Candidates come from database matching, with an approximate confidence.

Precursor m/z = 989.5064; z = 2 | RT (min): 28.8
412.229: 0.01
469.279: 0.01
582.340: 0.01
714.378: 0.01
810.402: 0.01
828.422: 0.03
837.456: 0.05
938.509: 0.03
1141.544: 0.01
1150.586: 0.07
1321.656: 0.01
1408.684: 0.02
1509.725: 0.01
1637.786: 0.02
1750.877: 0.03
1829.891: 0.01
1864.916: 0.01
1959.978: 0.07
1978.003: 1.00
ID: LNLGATSGNPDTPSAGIHGAK
How sure: 0.99
PTMs: none
Chemical formula: C83H136N26O30
Precursor error: +3.4 ppm
Source protein: Uncharacterized protein (D1632_15980, A0A3M7L8X8)
Protein positions: 482-502
Ions assigned:
412.229 y4
469.279 b5
582.340 y6
714.378 b8
810.402 b9-H2O
828.422 b9
837.456 y9
938.509 y10
1141.544 b12
1150.586 y12
1321.656 y14
1408.684 y15
1509.725 y16
1637.786 y18
1750.877 y19
1864.916 y20
1978.003 prec

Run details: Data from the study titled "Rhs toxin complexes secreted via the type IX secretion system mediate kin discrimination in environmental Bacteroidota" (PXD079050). The sample derives from Chryseobacterium nematophagum. Sample details: material: culture supernatant (secreted proteins); genotype: wild type; time: overnight culture; extract: TCA precipitation. The protease here was trypsin. Instrument: timsTOF HT.